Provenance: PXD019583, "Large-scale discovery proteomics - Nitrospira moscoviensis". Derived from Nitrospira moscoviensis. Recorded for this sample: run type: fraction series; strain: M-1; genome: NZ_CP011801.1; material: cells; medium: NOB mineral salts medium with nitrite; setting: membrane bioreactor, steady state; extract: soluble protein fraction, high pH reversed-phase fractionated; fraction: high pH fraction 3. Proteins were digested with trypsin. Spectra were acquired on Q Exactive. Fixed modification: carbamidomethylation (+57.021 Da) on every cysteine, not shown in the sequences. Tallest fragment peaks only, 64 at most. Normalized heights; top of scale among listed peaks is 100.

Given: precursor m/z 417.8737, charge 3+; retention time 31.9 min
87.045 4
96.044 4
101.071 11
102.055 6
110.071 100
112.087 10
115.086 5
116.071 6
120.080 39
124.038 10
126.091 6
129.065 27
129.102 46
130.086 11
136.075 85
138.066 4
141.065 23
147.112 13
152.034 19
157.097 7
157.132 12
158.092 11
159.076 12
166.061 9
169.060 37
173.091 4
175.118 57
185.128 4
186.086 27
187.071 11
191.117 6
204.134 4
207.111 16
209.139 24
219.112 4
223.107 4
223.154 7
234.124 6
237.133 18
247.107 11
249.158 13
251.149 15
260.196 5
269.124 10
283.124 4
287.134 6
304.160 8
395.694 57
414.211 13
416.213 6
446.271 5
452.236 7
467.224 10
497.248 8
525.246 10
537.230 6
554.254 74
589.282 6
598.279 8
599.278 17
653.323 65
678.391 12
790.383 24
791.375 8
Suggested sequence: GQYLHVSYER
Match confidence: firm
PTMs: none; Error: -4.1 ppm; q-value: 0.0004; Protein's organism: Nitrospira moscoviensis; Neutral mass: 1250.599 Da; Order not fixed by the main ion series: G1-Q2
Assigned peaks: 101.071 is imm Q, 102.055 is imm E, 110.071 is imm H, 112.087 is imm R-NH3, 136.075 is imm Y, 158.092 is a2, 169.060 is b2-NH3, 175.118 is y1, 186.086 is b2, 209.139 is int HV-CO, 223.154 is int LH-CO, 237.133 is int HV, 251.149 is int LH, 287.134 is y2-NH3, 304.160 is y2, 395.694 is y6++, 414.211 is int YLH, 452.236 is y7++, 467.224 is y3, 537.230 is y4-NH3, 554.254 is y4, 589.282 is y9-NH3++, 653.323 is y5, 790.383 is y6